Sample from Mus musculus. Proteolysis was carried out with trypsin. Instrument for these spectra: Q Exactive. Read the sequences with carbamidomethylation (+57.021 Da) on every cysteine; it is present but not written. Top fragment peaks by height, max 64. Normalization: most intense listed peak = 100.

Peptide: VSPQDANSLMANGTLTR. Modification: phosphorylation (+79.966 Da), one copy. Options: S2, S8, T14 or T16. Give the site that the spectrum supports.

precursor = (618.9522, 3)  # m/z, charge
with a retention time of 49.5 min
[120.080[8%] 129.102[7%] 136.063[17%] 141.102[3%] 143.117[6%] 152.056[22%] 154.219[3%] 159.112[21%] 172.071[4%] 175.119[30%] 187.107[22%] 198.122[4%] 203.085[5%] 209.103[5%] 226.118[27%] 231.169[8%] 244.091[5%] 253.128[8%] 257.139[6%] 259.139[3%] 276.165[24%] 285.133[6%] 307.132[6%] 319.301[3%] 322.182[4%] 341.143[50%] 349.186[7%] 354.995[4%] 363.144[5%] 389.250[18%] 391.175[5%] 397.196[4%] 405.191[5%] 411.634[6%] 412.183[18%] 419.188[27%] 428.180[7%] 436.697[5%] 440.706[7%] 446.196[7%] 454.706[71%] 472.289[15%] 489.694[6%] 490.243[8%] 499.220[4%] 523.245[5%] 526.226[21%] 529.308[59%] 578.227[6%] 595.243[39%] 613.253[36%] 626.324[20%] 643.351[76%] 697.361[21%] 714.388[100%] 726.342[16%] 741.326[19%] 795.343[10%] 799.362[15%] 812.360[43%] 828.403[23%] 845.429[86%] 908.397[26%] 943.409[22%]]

The modified site is T14, giving VSPQDANSLMANGT[Phospho]LTR. On the basis of y2 at 276.165 and y3 at 389.250, the site that fits is T14, not T16. y6 at 741.326, y7 at 812.360 and y8 at 943.409 can be matched with the modification on T14, but not with it on S8. Supporting ion data: b2 at 187.107, y7 at 812.360 and y8 at 943.409. Fit: T14, not S2.

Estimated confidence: very high
Assignments: a2 159.112 | int NG 172.071 | y1 175.119 | b2 187.107 | int PQ-28 198.122 | int MA 203.085 | int PQ 226.118 | int QD 244.091 | y2-17 259.139 | y2 276.165 | y6-98^2+ 322.182 | int PQD 341.143 | y3 389.250 | int PQDA 412.183 | int SPQD 428.180 | y4-98 472.289 | int PQDAN 526.226 | y5-98 529.308 | int PQDANS 613.253 | y6-98 643.351 | y7-98 714.388 | y6 741.326 | y7-17 795.343 | b8 799.362 | y7 812.360 | y8-98 845.429 | y8 943.409